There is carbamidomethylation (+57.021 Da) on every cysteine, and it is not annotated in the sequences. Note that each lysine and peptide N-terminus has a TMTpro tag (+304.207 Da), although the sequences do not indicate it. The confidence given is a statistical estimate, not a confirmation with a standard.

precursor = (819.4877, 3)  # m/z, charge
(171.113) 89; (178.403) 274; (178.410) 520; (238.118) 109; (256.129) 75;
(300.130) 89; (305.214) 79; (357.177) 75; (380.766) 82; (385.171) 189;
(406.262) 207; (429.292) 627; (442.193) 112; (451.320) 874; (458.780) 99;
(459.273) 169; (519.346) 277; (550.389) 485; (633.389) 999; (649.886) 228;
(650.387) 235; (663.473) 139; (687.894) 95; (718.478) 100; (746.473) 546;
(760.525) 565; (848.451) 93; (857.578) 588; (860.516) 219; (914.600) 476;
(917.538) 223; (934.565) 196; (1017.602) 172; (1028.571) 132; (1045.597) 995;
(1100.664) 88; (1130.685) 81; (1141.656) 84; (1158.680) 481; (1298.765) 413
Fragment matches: b3+ 633.389, b7+ 1045.597, y1+ 451.320, y5++ 429.292, y5+ 857.578, y4+ 760.525, b4+ 746.473, y2+ 550.389, b8+ 1158.680, y6+ 914.600, y10+ 1298.765, b2+ 519.346, y10++ iso1 650.387, y10++ 649.886, b6+ 917.538, b5+ 860.516, b1+ 406.262, int(PTGE) 385.171, a7+ 1017.602, y3+ 663.473, b7-NH3+ 1028.571, int(PTGEG) 442.193, int(PTG-H2O) 238.118, a4+ 718.478, int(NGQ) 300.130, y8+ 1100.664, b8-NH3+ 1141.656, y4++ 380.766, a8+ 1130.685, whole tag 305.214, int(PTG) 256.129
Best hit: TLNINGQIPTGEGPPLVK - very high
PTMs: only the fixed ones; Chemical formula: C98[13C]14H188N24[15N]4O32; Precursor mass error: +4.8 ppm; Matched intensity: 86%; Cleavages seen: 15 of 17; Measured neutral mass: 2455.441 Da; Order not shown by the fragments: P9-T10, G11-E12

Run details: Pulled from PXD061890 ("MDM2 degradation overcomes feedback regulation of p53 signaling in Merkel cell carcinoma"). This sample is of Homo sapiens origin. Digestion protease: trypsin. The instrument was Orbitrap Fusion Lumos, and the fragmentation method was HCD.